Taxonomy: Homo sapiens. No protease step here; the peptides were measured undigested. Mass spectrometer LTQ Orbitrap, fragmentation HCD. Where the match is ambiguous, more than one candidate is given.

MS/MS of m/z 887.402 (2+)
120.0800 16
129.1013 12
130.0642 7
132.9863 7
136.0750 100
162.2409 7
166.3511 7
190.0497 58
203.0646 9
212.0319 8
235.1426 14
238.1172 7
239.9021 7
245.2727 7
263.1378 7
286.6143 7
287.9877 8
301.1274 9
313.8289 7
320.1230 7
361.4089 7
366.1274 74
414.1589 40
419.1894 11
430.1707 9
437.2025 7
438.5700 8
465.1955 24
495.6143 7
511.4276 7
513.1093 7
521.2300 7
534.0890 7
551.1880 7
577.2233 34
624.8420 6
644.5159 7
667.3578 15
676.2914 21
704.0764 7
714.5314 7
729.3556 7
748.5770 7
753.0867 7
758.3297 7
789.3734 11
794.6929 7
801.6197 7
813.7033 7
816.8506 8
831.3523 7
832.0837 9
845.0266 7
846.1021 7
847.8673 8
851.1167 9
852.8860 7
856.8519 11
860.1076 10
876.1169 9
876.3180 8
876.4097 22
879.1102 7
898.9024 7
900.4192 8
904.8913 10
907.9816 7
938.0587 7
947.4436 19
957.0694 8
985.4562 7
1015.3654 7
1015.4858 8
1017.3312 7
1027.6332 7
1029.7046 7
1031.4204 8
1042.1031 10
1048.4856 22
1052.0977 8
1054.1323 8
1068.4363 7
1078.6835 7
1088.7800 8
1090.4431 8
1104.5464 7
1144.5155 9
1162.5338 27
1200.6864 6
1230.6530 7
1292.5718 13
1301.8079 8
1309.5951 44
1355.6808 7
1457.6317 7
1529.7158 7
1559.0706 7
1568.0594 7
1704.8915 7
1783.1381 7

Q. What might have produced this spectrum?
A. SDYVFNTASLVYHEE
Probability: 99%
Competing matches: none

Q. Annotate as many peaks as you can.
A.
imm(Y) 136.08
b3+ 366.13
y11+ 1309.60
y3+ 414.16
y4+ 577.22
y10+ 1162.53
b4+ 465.20
y7+ 876.41
y9+ 1048.49
y5+ 676.29
y8+ 947.44
imm(F) 120.08
internal-YV-CO 235.14
y11-NH3+ 1292.57
y6+ 789.37
internal-YH 301.13
y10-H2O+ 1144.52
b2+ 203.06
internal-YHE 430.17
internal-YV 263.14
a4+ 437.20

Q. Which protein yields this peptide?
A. Lipopolysaccharide-binding protein (LBP, P18428), residues 282 to 296.

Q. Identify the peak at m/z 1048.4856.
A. At m/z 1048.4856: y9+, corresponding to the last 9 residues (TASLVYHEE), charge 1+.

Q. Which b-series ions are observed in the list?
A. b2, b3 and b4.

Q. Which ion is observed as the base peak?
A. That peak, m/z 136.0750, is imm(Y): the immonium ion of tyrosine.